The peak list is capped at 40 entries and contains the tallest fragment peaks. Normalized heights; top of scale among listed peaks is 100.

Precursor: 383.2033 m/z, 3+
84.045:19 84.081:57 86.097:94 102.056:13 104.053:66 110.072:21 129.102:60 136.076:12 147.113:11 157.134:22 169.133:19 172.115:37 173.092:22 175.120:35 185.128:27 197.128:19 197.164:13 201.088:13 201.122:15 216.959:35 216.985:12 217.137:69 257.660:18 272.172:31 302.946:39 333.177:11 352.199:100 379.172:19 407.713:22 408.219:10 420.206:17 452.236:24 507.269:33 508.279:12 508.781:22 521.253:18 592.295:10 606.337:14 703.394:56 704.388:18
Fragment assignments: 175.120 y1 +R, 379.172 y3 +TC, 507.269 y4 +K, 606.337 y5 +V, 703.394 y6 +P, 352.199 y6++, 452.236 y8++ +AE, 508.781 y9++ +L, 407.713 y7-H2O++, 217.137 a2, 157.134 int(LA-CO), 169.133 int(PV-CO), 173.092 int(AE-CO), 185.128 int(LA), 197.128 int(PV), 201.088 int(AE), 84.045 imm(E-H2O), 84.081 imm(K-NH3), 86.097 imm(L/I), 102.056 imm(E), 104.053 imm(M)
Best match: MLAEPVKTCR 0.99
Modifications: none
Elemental formula: C48H86N14O14S2
Theoretical neutral mass: 1146.5889 Da
Mass error: -0.8 ppm
Cleavages seen: 7 of 9
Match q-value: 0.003
Organism: Homo sapiens
Measured neutral mass: 1146.588 Da
Residues the ladder does not order: A3-E4, T8-C9

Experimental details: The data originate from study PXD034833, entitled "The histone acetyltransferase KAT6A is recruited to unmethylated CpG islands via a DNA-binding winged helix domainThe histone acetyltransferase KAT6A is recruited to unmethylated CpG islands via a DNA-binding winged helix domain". In terms of species, the sample is from Homo sapiens. Experimental condition: strain: HEK293; material: cells; extract: FLAG immunoprecipitation. Proteolytic enzyme: trypsin. The instrument in this experiment was Q Exactive HF; ions were fragmented by HCD.